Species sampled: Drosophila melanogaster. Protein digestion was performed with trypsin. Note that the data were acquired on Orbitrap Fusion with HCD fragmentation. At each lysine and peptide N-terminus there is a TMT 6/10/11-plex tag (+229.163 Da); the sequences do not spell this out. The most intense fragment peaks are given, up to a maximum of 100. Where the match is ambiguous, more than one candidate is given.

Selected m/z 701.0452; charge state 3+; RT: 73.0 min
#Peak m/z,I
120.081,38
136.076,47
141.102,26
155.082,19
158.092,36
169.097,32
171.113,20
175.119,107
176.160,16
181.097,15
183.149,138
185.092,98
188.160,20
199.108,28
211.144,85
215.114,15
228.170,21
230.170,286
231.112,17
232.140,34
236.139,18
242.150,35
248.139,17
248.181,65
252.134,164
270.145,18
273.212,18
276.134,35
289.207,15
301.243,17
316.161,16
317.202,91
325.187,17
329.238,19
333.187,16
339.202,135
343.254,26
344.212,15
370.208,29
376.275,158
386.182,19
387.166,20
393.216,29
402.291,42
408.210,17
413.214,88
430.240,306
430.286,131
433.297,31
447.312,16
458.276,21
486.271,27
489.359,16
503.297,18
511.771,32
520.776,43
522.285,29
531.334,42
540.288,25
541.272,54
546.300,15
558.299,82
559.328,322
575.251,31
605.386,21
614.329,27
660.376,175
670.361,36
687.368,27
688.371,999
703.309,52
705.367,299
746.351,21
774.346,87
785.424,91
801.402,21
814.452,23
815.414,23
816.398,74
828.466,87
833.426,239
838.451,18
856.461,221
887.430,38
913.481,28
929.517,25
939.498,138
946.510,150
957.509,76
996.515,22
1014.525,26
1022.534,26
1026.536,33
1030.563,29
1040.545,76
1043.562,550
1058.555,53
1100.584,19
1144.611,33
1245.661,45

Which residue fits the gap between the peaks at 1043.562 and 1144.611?
Here the gap is 101.049, a match for threonine (T) with its residue mass of 101.048.

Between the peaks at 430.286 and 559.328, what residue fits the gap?
The gap amounts to 129.042; the matching residue is glutamate (E) at residue mass 129.043.

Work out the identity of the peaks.
175.119 (y1+), 232.140 (y2+), 333.187 (y3+), 430.240 (y4+), 558.299 (y5+), 705.367 (y6+), 833.426 (y7+), 946.510 (y8+), 1043.562 (y9+), 522.285 (y9++), 1144.611 (y10+), 1245.661 (y11+), 317.202 (b1+), 430.286 (b2+), 559.328 (b3+), 688.371 (b4+), 785.424 (b5+), 856.461 (b6+), 957.509 (b7+), 1058.555 (b8+), 158.092 (y1-NH3+), 215.114 (y2-NH3+), 316.161 (y3-NH3+), 413.214 (y4-NH3+), 540.288 (y5-H2O+), 541.272 (y5-NH3+), 815.414 (y7-H2O+), 816.398 (y7-NH3+), 408.210 (y7-H2O++), 1026.536 (y9-NH3+), 614.329 (y11-H2O++), 670.361 (b4-H2O+), 838.451 (b6-H2O+), 939.498 (b7-H2O+), 1040.545 (b8-H2O+), 289.207 (a1+), 402.291 (a2+), 531.334 (a3+), 660.376 (a4+), 828.466 (a6+), 929.517 (a7+), 1030.563 (a8+), 141.102 (int(PA-CO)), 169.097 (int(PA)), 171.113 (int(TP-CO)), 181.097 (int(TP-H2O)), 183.149 (int(PL-CO)), 199.108 (int(TP)), 211.144 (int(PL)), 242.150 (int(LQ)), 248.139 (int(QF-CO)), 252.134 (int(PAT-H2O)), 270.145 (int(PAT)), 276.134 (int(QF)), 339.202 (int(PLQ)), 486.271 (int(PLQF)), 120.081 (imm(F)), 230.170 (whole tag)

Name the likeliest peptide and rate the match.
SIEEPATTPLQFQPTGR (very high)

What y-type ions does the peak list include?
y1, y2, y3, y4, y5, y6, y7, y8, y9, y10 and y11.

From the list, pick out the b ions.
b1, b2, b3, b4, b5, b6, b7 and b8.